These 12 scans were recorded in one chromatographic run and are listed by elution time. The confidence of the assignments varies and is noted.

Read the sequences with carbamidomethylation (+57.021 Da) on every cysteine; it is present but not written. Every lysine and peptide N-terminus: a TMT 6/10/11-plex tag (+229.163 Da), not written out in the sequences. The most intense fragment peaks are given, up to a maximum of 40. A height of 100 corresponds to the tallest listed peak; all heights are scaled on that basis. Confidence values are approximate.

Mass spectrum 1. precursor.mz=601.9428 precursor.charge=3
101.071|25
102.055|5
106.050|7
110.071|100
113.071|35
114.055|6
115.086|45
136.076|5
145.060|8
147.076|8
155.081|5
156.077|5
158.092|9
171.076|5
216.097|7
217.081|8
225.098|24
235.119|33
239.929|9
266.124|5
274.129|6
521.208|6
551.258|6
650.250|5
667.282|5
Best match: unassigned

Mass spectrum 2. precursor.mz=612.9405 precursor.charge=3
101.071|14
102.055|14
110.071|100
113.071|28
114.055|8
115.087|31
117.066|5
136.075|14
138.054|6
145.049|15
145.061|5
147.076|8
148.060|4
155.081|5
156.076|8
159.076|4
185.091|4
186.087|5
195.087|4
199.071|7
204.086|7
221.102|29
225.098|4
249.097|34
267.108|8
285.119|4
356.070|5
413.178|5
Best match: no reliable match

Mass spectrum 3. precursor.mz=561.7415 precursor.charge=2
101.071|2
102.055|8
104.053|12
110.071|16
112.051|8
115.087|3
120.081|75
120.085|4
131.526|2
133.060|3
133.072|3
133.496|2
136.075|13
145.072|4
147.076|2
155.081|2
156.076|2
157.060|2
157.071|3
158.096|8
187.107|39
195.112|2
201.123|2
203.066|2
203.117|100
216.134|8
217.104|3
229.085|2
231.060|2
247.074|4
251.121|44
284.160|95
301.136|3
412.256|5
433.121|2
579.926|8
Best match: none found

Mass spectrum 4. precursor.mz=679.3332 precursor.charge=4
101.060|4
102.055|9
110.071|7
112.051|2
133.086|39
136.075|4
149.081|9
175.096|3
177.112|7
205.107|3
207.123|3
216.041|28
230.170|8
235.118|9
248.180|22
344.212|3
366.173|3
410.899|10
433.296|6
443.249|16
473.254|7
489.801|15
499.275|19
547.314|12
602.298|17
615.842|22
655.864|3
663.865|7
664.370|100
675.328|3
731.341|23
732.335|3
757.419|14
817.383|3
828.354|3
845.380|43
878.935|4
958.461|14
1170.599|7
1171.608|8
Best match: NENSGNSWTKNFGPGWMSSR
Certainty: 30%
What each peak is: E immonium at 102.055 | y3(2+) at 175.096 | cleaved tag at 230.170 | b1 at 344.212 | b2 at 473.254 | b5 at 731.341 | b6-NH3 at 828.354 | b6 at 845.380

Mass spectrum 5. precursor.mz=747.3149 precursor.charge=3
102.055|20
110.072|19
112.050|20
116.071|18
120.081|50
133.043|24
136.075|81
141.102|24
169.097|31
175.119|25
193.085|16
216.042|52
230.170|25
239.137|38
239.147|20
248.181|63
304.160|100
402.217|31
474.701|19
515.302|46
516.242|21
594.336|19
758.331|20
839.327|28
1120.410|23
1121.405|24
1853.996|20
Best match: GDIY[+79.9663]CSDPALYCPDER
Certainty: 99%
Modified residues: phosphorylation on Y4
Formula: C89[13C]4H140N22[15N]O35PS2
Mass error: +2.8 ppm
Organism: Mus musculus
Residues the ladder does not order: G1-D2, C5-D7, P8-L10, Y11-C12, P13-D14
What each peak is: E immonium at 102.055 | C(cam) immonium at 133.043 | Y immonium at 136.075 | int(PA-CO) at 141.102 | int(PA) at 169.097 | y1 at 175.119 | Y(ph) immonium at 216.042 | cleaved tag at 230.170 | y2 at 304.160 | b2 at 402.217 | b3 at 515.302 | y4 at 516.242 | b4 at 758.331 | y6 at 839.327 | b7 at 1120.410 | b7 isotope at 1121.405

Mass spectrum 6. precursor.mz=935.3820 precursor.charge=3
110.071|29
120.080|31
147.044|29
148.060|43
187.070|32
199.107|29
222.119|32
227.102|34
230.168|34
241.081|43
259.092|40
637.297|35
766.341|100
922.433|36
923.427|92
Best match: unassigned

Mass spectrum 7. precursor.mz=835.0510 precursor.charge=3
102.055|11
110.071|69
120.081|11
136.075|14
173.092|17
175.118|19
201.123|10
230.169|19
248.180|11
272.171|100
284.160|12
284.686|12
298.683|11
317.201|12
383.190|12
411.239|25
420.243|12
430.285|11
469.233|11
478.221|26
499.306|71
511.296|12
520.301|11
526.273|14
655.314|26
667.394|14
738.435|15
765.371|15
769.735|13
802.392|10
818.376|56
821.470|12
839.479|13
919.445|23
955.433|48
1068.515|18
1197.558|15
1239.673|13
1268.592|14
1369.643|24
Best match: SLS[+79.9663]PAATVTAELHYEQGS[+79.9663]PR
Certainty: 99%
Modified residues: phosphorylation on S3 and phosphorylation on S18
Formula: C99[13C]4H166N27[15N]O40P2
Mass error: -3.4 ppm
Organism: Mus musculus
Residues the ladder does not order: S3-A5, A6-S18
What each peak is: E immonium at 102.055 | H immonium at 110.071 | Y immonium at 136.075 | int(AT) at 173.092 | y1 at 175.118 | int(TV) at 201.123 | cleaved tag at 230.169 | y2 at 272.171 | b1 at 317.201 | b2 at 430.285 | y8-H3PO4(2+) at 478.221 | b3-H3PO4 at 499.306 | y5-H3PO4 at 526.273 | y6-H3PO4 at 655.314 | b5-H3PO4 at 667.394 | b6-H3PO4 at 738.435 | b5 at 765.371 | prec-H3PO4(3+) at 802.392 | y7-H3PO4 at 818.376 | b7-H3PO4 at 839.479 | b7-H2O at 919.445 | y8-H3PO4 at 955.433 | y9-H3PO4 at 1068.515 | y10-H3PO4 at 1197.558 | b11-H3PO4 at 1239.673 | y11-H3PO4 at 1268.592 | y12-H3PO4 at 1369.643

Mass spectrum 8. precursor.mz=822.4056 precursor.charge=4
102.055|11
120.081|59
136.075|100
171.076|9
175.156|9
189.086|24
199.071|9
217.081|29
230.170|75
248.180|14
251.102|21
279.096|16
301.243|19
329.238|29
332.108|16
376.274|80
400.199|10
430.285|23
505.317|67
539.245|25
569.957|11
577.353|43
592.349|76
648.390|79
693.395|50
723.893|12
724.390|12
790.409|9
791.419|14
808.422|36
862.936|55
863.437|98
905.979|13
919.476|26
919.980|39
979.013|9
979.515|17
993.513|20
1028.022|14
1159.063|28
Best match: VTFAPTY[+79.9663]KYDLFSEDYDTSEK
Certainty: 80%
Other candidates: VTFAPTYKY[+79.9663]DLFSEDYDTSEK, probability 10%; VTFAPT[+79.9663]YKYDLFSEDYDTSEK, probability 5%
Organism: Mus musculus
What each peak is for the first candidate: E immonium at 102.055 | F immonium at 120.081 | Y immonium at 136.075 | int(TS-H2O) at 171.076 | int(TS) at 189.086 | int(SE-H2O) at 199.071 | int(SE) at 217.081 | cleaved tag at 230.170 | int(YD-CO) at 251.102 | int(YD) at 279.096 | a1 at 301.243 | b1 at 329.238 | int(SED) at 332.108 | y1 at 376.274 | b2 at 430.285 | y2 at 505.317 | int(YDLF) at 539.245 | b3 at 577.353 | y3 at 592.349 | b4 at 648.390 | y4 at 693.395 | b8(2+) at 723.893 | b8(2+) isotope at 724.390 | y5-H2O at 790.409 | y5 at 808.422 | b10(2+) at 862.936 | b10(2+) isotope at 863.437 | b11(2+) at 919.476 | b11(2+) isotope at 919.980 | b13-NH3(2+) at 1028.022

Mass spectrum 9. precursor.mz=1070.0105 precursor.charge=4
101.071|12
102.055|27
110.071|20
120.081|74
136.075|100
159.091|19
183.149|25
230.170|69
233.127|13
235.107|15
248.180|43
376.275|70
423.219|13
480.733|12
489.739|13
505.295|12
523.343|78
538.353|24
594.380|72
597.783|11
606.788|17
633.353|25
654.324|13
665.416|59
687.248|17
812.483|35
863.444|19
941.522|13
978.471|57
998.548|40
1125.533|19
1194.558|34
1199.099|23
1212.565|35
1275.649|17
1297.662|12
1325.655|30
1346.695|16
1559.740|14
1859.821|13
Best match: AGFQTEDFSLYACAS[+79.9663]PKT[+79.9663]PIQAGGYGEFAAFK
Certainty: 70%
Other candidates: AGFQTEDFSLY[+79.9663]ACAS[+79.9663]PKTPIQAGGYGEFAAFK, probability 15%; AGFQTEDFSLY[+79.9663]ACASPKT[+79.9663]PIQAGGYGEFAAFK, probability 10%
Organism: Mus musculus
What each peak is for the first candidate: Q immonium at 101.071 | E immonium at 102.055 | F immonium at 120.081 | Y immonium at 136.075 | cleaved tag at 230.170 | int(FS) at 235.107 | y1 at 376.275 | b3 at 505.295 | y2 at 523.343 | y3 at 594.380 | b4 at 633.353 | y4 at 665.416 | y5 at 812.483 | b6 at 863.444 | y6 at 941.522 | b7 at 978.471 | y7 at 998.548 | b8 at 1125.533 | b9-H2O at 1194.558 | b9 at 1212.565 | y10 at 1275.649 | a10 at 1297.662 | b10 at 1325.655 | y11 at 1346.695 | b12 at 1559.740

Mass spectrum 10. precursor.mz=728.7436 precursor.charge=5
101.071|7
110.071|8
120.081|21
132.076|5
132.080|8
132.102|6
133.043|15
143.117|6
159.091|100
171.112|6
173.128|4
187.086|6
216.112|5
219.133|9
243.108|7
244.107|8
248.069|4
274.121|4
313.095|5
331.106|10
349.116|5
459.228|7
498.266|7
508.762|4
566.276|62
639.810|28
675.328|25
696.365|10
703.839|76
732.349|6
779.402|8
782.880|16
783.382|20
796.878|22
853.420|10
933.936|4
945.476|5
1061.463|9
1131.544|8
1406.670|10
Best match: RSDAEEVDFAGWLCSTIGLNQPST[+79.9663]PTHAASI
Certainty: 85%
Modified residues: phosphorylation on T24
Formula: C151[13C]4H241N41[15N]O55PS
Mass error: -2.7 ppm
Organism: Mus musculus
Residues the ladder does not order: R1-E6, C14-Q21, P22-T24, P25-T26, H27-A29
What each peak is: Q immonium at 101.071 | H immonium at 110.071 | F immonium at 120.081 | y1 at 132.102 | C(cam) immonium at 133.043 | int(IG-CO) at 143.117 | W immonium at 159.091 | int(IG) at 171.112 | int(GW-CO) at 216.112 | y2 at 219.133 | int(NQ) at 243.108 | int(GW) at 244.107 | int(CS) at 248.069 | int(LC) at 274.121 | int(CST-H2O) at 331.106 | int(CST) at 349.116 | b6(2+) at 459.228 | y5 at 498.266 | b7(2+) at 508.762 | b8(2+) at 566.276 | b9(2+) at 639.810 | b10(2+) at 675.328 | y7 at 696.365 | b11(2+) at 703.839 | y8-H3PO4 at 779.402 | b12(2+) at 796.878 | b13(2+) at 853.420 | y10 at 1061.463 | b8 at 1131.544 | b11 at 1406.670

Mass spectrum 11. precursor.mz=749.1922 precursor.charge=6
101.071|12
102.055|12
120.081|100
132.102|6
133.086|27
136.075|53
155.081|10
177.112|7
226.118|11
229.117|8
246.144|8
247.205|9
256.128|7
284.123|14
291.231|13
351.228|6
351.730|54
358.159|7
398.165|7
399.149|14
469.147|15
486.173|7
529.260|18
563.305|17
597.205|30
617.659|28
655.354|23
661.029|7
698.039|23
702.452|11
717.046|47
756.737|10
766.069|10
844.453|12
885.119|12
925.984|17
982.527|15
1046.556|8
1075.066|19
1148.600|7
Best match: KDPEERPTFEYLQGFLEDYFTATEPQY[+79.9663]QPGENL
Certainty: 50%
Other candidates: KDPEERPTFEYLQGFLEDY[+79.9663]FTATEPQYQPGENL, probability 40%
Organism: Mus musculus
What each peak is for the first candidate: Q immonium at 101.071 | E immonium at 102.055 | F immonium at 120.081 | y1 at 132.102 | Y immonium at 136.075 | int(PG) at 155.081 | int(PQ) at 226.118 | y2-NH3 at 229.117 | y2 at 246.144 | int(PGE) at 284.123 | b2(2+) at 351.730 | y3-NH3 at 358.159 | int(PGEN) at 398.165 | int(PQY[+79.9663]) at 469.147 | y5 at 529.260 | b10(3+) at 563.305 | int(PQY[+79.9663]Q) at 597.205 | b11(3+) at 617.659 | b12(3+) at 655.354 | b13(3+) at 698.039 | b2 at 702.452 | b14(3+) at 717.046 | b15(3+) at 766.069 | b10(2+) at 844.453 | b18(3+) at 885.119 | b11(2+) at 925.984 | b12(2+) at 982.527 | b13(2+) at 1046.556 | b14(2+) at 1075.066 | b15(2+) at 1148.600

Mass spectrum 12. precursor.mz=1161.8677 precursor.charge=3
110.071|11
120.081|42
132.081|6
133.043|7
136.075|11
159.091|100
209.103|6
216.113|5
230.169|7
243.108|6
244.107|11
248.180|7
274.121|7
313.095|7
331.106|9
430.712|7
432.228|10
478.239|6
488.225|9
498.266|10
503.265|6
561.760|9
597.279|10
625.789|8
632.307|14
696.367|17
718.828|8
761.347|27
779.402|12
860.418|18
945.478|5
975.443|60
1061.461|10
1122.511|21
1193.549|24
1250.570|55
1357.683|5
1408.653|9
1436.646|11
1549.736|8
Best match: SDAEEVDFAGWLCSTIGLNQPST[+79.9663]PTHAASI
Certainty: 95%
Modified residues: phosphorylation on T23
Formula: C145[13C]4H229N37[15N]O54PS
Mass error: -2.6 ppm
Organism: Mus musculus
Residues the ladder does not order: S1-D2, C13-Q20, P21-T23, P24-T25, H26-I30
What each peak is: H immonium at 110.071 | F immonium at 120.081 | C(cam) immonium at 133.043 | W immonium at 159.091 | int(HA) at 209.103 | int(GW-CO) at 216.113 | cleaved tag at 230.169 | int(NQ) at 243.108 | int(GW) at 244.107 | int(LC) at 274.121 | b2 at 432.228 | int(PTHAA) at 478.239 | y5 at 498.266 | b3 at 503.265 | b4 at 632.307 | y7 at 696.367 | b5 at 761.347 | y8-H3PO4 at 779.402 | b6 at 860.418 | b7 at 975.443 | y10 at 1061.461 | b8 at 1122.511 | b9 at 1193.549 | b10 at 1250.570 | a11 at 1408.653 | b11 at 1436.646 | b12 at 1549.736

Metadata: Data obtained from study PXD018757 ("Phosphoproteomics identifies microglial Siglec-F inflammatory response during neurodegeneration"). The sample was sourced from Mus musculus. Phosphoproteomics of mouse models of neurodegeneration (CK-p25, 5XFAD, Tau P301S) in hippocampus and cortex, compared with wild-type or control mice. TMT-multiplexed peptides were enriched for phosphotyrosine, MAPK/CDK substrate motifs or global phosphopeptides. The sample: method: TMT labelled, phosphopeptide enrichment, LC-MS/MS; extract: phosphotyrosine enrichment. Proteins were cut into peptides with trypsin. These are HCD spectra.